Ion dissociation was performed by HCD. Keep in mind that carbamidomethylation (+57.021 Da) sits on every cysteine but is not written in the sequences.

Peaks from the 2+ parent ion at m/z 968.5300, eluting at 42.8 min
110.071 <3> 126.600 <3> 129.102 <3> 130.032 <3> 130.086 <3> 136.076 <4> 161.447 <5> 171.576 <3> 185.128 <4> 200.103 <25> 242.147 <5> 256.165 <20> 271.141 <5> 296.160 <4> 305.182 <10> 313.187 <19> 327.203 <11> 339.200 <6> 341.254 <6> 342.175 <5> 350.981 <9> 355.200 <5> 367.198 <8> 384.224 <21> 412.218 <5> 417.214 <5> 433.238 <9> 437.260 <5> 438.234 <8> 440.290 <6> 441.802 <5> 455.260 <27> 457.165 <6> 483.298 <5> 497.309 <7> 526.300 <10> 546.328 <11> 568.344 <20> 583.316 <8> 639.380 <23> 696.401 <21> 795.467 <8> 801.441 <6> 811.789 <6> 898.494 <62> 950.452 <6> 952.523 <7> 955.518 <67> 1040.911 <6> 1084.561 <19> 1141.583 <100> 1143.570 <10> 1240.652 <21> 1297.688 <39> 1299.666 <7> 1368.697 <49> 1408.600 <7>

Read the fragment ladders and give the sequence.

Precursor neutral mass is 1935.045 Da (m/z 968.5300, charge state 2+).

From the C-terminus, the y series, with water plus one proton (19.018) as its origin:
y(n) 305.182: +286.164 = a gap that this step does not resolve
y(n) 433.238: +128.056 = Q
y(n) 546.328: +113.090 = L/I
y(n) 801.441: +255.113 = a gap that this step does not resolve
y(n) 898.494: +97.053 = P
y(n) 955.518: +57.024 = G
y(n) 1084.561: +129.043 = E
y(n) 1141.583: +57.022 = G
y(n) 1240.652: +99.069 = V
y(n) 1297.688: +57.036 = G
Taking the last y ion from MH+ leaves 638.36 = a gap that this step does not resolve

From a start of one proton (1.007), the b ions read from the N-terminal end:
b2 200.103: +199.096 = possibly A + Q
b3 313.187: +113.084 = L/I
b4 384.224: +71.037 = A
b5 455.260: +71.036 = A
b6 568.344: +113.084 = L/I
b7 639.380: +71.036 = A
b8 696.401: +57.021 = G
b9 795.467: +99.066 = V

That gives {199.096}LAALAGVGEGP{255.113}LQ{286.164}; these steps do not settle the rest. Read L as L or I.

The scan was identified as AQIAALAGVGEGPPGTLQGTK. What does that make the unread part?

199.096 Da is AQ, whose residues add up to 199.096.
255.113 Da is PGT, whose residues add up to 255.122.
286.164 Da is GTK, whose residues add up to 286.164.
Total: 1935.043 Da calculated, 1935.045 Da from the precursor.

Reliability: 0.99
Ion assignments: y12+ 1141.583 | y10+ 955.518 | y9+ 898.494 | y15+ 1368.697 | y14+ 1297.688 | b5+ 455.260 | b2+ 200.103 | b7+ 639.380 | y13+ 1240.652 | b8+ 696.401 | b4+ 384.224 | b6+ 568.344 | internal IAA 256.165 | b3+ 313.187 | y11+ 1084.561 | y5+ 546.328 | internal AALA 327.203 | y3+ 305.182 | y4+ 433.238 | b4-NH3+ 367.198 | b5-NH3+ 438.234 | b9+ 795.467 | y8+ 801.441 | internal QI 242.147 | internal IA 185.128 | b3-NH3+ 296.160 | y1-NH3+ 130.086 | y1-H2O+ 129.102